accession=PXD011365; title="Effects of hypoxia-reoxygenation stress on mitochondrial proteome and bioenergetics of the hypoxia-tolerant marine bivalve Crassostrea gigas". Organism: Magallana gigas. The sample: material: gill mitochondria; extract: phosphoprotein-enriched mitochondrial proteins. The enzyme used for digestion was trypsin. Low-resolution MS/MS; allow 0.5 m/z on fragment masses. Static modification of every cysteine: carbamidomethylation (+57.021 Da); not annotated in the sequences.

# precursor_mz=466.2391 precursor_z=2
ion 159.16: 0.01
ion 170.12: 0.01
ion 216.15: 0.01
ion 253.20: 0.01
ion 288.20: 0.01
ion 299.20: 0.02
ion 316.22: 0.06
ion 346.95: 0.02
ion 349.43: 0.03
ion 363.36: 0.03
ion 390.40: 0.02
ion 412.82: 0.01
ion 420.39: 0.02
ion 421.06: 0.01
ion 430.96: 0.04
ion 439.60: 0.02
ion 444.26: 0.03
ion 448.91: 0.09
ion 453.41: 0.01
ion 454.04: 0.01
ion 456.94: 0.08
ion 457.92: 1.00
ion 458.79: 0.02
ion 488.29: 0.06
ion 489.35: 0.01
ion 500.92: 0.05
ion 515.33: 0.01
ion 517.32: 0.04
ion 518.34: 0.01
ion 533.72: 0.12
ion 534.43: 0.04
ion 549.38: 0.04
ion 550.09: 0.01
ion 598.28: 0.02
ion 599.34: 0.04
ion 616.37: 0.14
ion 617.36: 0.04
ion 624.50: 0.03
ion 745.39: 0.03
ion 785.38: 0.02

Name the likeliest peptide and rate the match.
WEQPMIK (near certain, 98%)

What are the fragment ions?
y5 616.37, b2 316.22, y4 488.29, y5 13C 617.36, y5-17 599.34, b3 444.26, y6 745.39, b6 785.38, y4 13C 489.35

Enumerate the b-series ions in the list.
b2, b3 and b6.

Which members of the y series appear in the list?
y4, y5 and y6.

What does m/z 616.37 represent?
That peak, m/z 616.37, is y5: the last 5 residues (QPMIK), charge 1+.